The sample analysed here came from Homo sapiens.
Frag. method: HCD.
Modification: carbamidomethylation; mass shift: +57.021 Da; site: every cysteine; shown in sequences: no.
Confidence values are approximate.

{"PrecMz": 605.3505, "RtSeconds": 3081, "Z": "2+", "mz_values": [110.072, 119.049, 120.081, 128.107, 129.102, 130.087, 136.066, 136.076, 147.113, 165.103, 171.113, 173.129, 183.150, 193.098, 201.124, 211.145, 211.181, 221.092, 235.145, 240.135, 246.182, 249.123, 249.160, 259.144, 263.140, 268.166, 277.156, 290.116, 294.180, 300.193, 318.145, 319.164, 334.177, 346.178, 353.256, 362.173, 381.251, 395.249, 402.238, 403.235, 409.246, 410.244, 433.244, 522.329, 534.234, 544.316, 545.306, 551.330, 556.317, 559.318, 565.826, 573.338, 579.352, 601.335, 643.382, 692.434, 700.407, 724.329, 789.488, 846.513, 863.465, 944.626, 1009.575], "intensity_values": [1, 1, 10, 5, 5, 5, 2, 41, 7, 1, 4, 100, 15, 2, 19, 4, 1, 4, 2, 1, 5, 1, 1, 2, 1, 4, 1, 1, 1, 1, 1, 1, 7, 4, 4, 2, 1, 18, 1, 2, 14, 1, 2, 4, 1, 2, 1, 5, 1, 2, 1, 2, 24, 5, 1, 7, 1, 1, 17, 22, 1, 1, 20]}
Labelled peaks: 173.129 (a2); 136.076 (imm. Y); 579.352 (y5); 846.513 (y8); 1009.575 (y9); 201.124 (b2); 395.249 (y7 2+); 789.488 (y7); 183.150 (PI-CO internal); 409.246 (y3); 692.434 (y6); 147.113 (y1); 334.177 (IYG internal); 129.102 (y1-H2O); 130.087 (y1-NH3); 246.182 (y2); 171.113 (IG internal); 522.329 (y4); 268.166 (GPI internal); 221.092 (YG internal); 346.178 (b3-H2O); 211.145 (PI internal); 544.316 (PIGIY internal); 433.244 (GIYV internal); 235.145 (YV-CO internal); 193.098 (YG-CO internal); 318.145 (YGP internal); 381.251 (PIGI internal); 249.160 (IY-CO internal); 643.382 (PIGIYV internal); 263.140 (YV internal); 277.156 (IY internal)
Match: SIYGPIGIYVK, probability 0.99
Calculated mass: 1208.6805 Da
Mass error: +4.9 ppm
Explained intensity: 85%
Neutral mass: 1208.686 Da